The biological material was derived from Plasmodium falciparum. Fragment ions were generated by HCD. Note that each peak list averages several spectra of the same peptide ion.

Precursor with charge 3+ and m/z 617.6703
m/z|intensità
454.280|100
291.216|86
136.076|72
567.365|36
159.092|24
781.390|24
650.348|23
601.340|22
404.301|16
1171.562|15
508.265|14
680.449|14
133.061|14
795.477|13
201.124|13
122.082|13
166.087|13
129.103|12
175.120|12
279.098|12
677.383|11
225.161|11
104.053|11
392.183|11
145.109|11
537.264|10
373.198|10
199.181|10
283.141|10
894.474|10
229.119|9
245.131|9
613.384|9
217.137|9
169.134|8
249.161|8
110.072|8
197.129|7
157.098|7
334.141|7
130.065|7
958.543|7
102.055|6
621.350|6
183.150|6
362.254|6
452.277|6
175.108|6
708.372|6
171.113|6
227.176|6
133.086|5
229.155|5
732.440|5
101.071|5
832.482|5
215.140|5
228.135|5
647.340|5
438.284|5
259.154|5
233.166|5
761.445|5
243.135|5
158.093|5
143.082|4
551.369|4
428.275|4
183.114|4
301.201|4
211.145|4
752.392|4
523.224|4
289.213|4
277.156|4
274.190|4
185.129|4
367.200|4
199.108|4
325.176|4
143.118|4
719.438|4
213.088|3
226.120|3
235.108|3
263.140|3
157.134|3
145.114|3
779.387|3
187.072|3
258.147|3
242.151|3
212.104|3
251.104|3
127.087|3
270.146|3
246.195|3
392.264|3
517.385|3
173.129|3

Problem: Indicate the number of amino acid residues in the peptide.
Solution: 12 residues.

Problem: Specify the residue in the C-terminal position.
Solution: Residue: lysine (K).

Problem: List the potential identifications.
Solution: (+144.10)-NNYIMLYDLLYK(+144.10)
Confidence: 0.99

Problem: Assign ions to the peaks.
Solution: 454.280 -> y2, 291.216 -> y1, 136.076 -> Imm-Y, 567.365 -> y3, 1171.562 -> b8, 508.265 -> a3, 680.449 -> y4, 795.477 -> y5, 104.053 -> Imm-M, 392.183 -> internal LYD, 145.109 -> whole tag, 373.198 -> b2, 958.543 -> y6, 259.154 -> b1, 523.224 -> internal MLYD, 274.190 -> y1-NH3

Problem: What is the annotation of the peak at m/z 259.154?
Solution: m/z 259.154 is b1: the first residue (N), charge 1+.

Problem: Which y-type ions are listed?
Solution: y1, y2, y3, y4, y5 and y6.